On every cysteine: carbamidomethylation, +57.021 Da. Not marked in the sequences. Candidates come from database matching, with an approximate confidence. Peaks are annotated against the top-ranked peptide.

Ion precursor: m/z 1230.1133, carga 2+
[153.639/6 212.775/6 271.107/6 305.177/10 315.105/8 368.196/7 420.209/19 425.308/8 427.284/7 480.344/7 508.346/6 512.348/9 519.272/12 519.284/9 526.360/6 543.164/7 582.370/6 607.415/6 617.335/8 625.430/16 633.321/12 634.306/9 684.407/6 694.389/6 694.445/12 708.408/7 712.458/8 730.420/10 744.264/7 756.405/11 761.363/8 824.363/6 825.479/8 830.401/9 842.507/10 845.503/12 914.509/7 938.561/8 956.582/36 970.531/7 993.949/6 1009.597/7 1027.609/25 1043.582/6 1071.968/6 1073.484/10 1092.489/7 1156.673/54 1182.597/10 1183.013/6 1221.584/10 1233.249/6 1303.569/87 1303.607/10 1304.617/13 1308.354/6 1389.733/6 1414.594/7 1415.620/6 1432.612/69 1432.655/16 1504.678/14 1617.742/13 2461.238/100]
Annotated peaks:
305.177	y3 +ASK
420.209	y4 +D
519.272	y5 +V
633.321	y6 +N
1092.489	y11
1303.569	y13 +PN
1432.612	y14 +E
427.284	b4
526.360	b5 +V
625.430	b6 +V
712.458	b7 +S
956.582	b9 +ML
1027.609	b10 +A
1156.673	b11 +E
830.401	y9-18
1414.594	y14-18
508.346	b5-18
607.415	b6-18
694.445	b7-18
825.479	b8-18
938.561	b9-18
1009.597	b10-18
1221.584	p-17^2
Peptide call: ILLSVVSMLAEPNDESGANVDASK
How sure: 0.99
Mods: none | Calculated monoisotopic mass: 2458.2261 Da | Error: -5.7 ppm | Explained intensity: 51% | Cleavages seen: 12 of 23 | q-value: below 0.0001 | Protein match: Ubiquitin-conjugating enzyme E2 G2 (UBE2G2, P60604) | Protein positions: 119-142 | Taxon: Homo sapiens | Stretches of unproven order: I1-S4, M8-L9, P12-N13, D14-A18, A22-K24

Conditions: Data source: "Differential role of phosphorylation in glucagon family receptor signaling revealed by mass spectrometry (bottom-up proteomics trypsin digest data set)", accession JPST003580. The sample under study is from Homo sapiens. Conditions of this sample: strain: FreeStyle 293-F; material: cells; treatment: glucagon (1-29); dose: 1 µM; time: 10 min. enzyme=trypsin.